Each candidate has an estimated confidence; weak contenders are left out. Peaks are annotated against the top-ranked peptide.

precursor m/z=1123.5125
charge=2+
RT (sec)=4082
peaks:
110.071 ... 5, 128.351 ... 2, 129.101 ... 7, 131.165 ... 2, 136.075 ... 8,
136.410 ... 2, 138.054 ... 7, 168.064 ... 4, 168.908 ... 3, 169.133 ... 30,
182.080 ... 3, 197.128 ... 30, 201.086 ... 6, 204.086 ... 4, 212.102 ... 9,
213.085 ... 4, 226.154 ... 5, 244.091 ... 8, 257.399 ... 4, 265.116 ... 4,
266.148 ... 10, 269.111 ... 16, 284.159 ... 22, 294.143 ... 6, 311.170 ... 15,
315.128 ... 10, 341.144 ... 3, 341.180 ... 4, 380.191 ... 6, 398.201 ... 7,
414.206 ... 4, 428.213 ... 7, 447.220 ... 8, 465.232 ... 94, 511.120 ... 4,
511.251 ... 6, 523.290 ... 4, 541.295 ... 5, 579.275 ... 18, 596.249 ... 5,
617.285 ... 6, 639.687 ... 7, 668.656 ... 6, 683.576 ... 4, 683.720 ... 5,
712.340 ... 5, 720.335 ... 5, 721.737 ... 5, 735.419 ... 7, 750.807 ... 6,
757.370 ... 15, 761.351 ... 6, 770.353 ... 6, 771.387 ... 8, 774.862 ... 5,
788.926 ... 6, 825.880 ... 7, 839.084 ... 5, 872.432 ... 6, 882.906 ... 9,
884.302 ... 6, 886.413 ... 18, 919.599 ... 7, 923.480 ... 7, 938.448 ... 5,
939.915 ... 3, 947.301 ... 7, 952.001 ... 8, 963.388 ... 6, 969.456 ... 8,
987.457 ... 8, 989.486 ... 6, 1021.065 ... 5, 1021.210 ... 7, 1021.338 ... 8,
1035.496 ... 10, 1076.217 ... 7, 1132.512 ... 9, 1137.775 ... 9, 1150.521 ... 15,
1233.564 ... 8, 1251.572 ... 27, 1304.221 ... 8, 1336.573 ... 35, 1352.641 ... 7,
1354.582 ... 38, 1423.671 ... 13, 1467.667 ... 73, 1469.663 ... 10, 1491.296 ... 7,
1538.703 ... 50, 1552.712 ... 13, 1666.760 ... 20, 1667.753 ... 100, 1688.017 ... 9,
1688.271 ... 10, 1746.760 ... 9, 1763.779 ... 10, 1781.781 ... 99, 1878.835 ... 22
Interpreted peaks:
- 182.080: y1
- 269.111: y2
- 465.232: y4
- 579.275: y5
- 213.085: b2
- 341.180: b3
- 428.213: b4
- 541.295: b5
- 757.370: b7
- 886.413: b8
- 987.457: b9
- 1150.521: b10
- 1251.572: b11
- 1354.582: b12
- 1467.667: b13
- 1538.703: b14
- 1667.753: b15
- 1781.781: b16
- 1878.835: b17
- 939.915: b17 2+
- 447.220: y4-H2O
- 761.351: y7-H2O
- 523.290: b5-H2O
- 969.456: b9-H2O
- 1132.512: b10-H2O
- 1233.564: b11-H2O
- 617.285: b11-H2O 2+
- 1336.573: b12-H2O
- 1763.779: b16-H2O
- 169.133: PV-CO internal
- 197.128: PV internal
- 201.086: AE internal
- 212.102: NP internal
- 226.154: PK internal
- 244.091: EN internal
- 265.116: TY internal
- 266.148: PVS-H2O internal
- 284.159: PVS internal
- 311.170: NPV internal
- 315.128: AEN internal
- 341.144: ENP internal
- 398.201: NPVS internal
- 136.075: Imm-Y
Top hit: DPKSLSEETYTCIAENPVSY 0.99
Formula: C97H148N22O37S; Explained intensity: 70%; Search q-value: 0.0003; Protein match: SLAM family member 6 (SLAMF6, F1MLN1); Position in protein: 201-220; Neutral mass: 2245.010 Da; Residues the ladder does not order: D1-P2, S6-E7

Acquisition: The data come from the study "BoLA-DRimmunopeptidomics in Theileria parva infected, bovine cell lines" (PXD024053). Biological source: Bos taurus. Immunopeptidomics of Theileria parva-infected bovine lymphocyte cell lines with defined BoLA genotypes, to identify parasite peptides presented by BoLA-I and BoLA-DR as candidate T-cell antigens. These runs hold BoLA-DR (ILA-21) eluted peptides from individual cell lines, split into pooled odd and even HPLC fractions. Data were acquired on peptides that had not been treated with a protease.